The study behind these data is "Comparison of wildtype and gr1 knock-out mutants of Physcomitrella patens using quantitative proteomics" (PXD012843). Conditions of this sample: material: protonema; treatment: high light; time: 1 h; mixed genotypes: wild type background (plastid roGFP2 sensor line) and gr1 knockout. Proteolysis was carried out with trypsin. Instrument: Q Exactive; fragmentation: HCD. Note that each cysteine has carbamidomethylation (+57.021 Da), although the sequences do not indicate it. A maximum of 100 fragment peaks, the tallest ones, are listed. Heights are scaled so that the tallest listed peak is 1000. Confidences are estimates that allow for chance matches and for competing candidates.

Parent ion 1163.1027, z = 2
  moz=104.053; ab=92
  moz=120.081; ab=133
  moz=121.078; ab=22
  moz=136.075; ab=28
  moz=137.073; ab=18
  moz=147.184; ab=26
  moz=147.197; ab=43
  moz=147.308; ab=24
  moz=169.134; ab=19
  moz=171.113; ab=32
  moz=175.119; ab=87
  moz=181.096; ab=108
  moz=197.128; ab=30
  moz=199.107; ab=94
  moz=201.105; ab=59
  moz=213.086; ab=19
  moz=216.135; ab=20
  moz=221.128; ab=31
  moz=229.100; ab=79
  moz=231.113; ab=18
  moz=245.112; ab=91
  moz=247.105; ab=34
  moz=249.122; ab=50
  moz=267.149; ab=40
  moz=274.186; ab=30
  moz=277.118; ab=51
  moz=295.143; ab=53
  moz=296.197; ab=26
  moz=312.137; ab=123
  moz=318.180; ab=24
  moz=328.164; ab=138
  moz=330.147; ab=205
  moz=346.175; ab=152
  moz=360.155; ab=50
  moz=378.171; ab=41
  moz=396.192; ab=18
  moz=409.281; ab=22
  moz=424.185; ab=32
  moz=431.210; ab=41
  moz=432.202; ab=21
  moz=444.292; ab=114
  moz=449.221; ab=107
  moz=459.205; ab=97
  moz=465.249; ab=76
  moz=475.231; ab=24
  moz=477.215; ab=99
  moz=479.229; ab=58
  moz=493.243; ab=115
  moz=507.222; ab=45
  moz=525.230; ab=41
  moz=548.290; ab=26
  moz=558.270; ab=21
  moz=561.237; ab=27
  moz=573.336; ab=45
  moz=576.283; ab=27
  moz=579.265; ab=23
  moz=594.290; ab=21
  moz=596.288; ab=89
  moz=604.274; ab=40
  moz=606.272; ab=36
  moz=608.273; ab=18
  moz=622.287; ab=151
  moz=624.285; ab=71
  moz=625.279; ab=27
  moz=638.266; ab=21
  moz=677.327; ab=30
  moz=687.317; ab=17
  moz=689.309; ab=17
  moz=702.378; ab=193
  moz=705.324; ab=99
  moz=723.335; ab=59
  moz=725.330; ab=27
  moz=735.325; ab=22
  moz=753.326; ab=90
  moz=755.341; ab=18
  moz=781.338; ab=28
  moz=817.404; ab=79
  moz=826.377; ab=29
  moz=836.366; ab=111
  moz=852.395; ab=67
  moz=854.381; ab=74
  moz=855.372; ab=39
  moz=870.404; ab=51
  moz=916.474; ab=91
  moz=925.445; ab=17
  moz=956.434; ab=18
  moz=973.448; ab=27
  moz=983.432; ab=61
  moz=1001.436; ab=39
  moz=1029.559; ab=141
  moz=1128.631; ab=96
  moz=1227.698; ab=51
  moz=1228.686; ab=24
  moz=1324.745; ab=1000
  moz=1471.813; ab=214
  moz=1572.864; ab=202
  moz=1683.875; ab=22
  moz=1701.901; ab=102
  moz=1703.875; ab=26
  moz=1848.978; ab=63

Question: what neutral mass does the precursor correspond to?
Neutral mass: 2324.191 Da; formula: (m/z − 1.00728) × 2.

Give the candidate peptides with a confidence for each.
1) MPTFFETFPVVLVDEEGIVR	secure

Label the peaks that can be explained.
1324.745  y12
1471.813  y13
330.147  b3
1572.864  y14
702.378  y6
346.175  internal PTF
622.287  internal PTFFE
1029.559  y9
328.164  internal PTF-18
120.081  immonium F
312.137  b3-18
493.243  internal PTFF
444.292  y4
836.366  b7-18
181.096  internal PT-18
449.221  a4
1701.901  y15
477.215  b4
459.205  b4-18
1128.631  y10
199.107  internal PT
104.053  immonium M
916.474  y8
753.326  b6
596.288  a5
175.119  y1
817.404  y7
229.100  b2
854.381  b7
624.285  b5
1848.978  y16
983.432  b8-18
201.105  a2
723.335  internal PTFFET
295.143  internal FF
277.118  internal FE
1227.698  y11
249.122  internal TF
573.336  y5
525.230  internal TFFE
267.149  internal FF-28
1001.436  b8
606.272  b5-18
171.113  internal GI
424.185  internal FFE
221.128  internal TF-28
197.128  internal PV
274.186  y2
826.377  a7
725.330  a6
973.448  a8
296.197  internal PVV
409.281  internal PVVL
735.325  b6-18
1683.875  y15-18
169.134  internal PV-28
231.113  internal TF-18
396.192  internal TFF

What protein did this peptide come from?
Photosystem II CP47 reaction center protein (psbB, Q6YXM8), residues 359 to 378.